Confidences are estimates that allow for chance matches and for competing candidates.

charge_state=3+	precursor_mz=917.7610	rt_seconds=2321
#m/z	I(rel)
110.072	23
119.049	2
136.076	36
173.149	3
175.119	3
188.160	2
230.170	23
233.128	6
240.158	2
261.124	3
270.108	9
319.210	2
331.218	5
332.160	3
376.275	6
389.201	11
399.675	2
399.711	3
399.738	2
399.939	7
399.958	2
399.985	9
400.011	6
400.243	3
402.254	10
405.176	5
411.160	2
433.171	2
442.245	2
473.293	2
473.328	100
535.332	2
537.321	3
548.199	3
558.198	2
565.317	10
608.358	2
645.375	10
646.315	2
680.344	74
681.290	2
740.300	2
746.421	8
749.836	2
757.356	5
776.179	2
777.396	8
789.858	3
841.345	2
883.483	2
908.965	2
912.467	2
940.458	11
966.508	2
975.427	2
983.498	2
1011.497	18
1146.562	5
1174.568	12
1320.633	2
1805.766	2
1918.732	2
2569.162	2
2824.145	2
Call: (tmt)-TAYDPYAYP(ox)GDYDMHTGDPK(tmt) [55%] or (tmt)-TAYDPYAYPGDYDM(ox)HTGDPK(tmt) [40%]
Peak annotations for the leading candidate: 473.328 y2; 680.344 b4; 136.076 imm Y; 110.072 imm H; 230.170 tag ion; 1011.497 b7; 1174.568 b8; 940.458 b6; 645.375 y4; 565.317 b3; 402.254 b2; 270.108 int(GDP); 746.421 y5; 777.396 b5; 376.275 y1; 233.128 int(PY-28); 405.176 int(AYP(ox)G); 331.218 b1; 1146.562 a8; 261.124 int(PY); 332.160 int(PYA); 537.321 a3; 983.498 a7; 442.245 y6^2+; 411.160 int(HTGD); 912.467 a6; 883.483 y6

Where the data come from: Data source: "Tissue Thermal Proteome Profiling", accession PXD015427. The sample comes from Rattus norvegicus. The digesting enzyme was trypsin. The mass spectrometer used was Q Exactive, with HCD as the fragmentation method.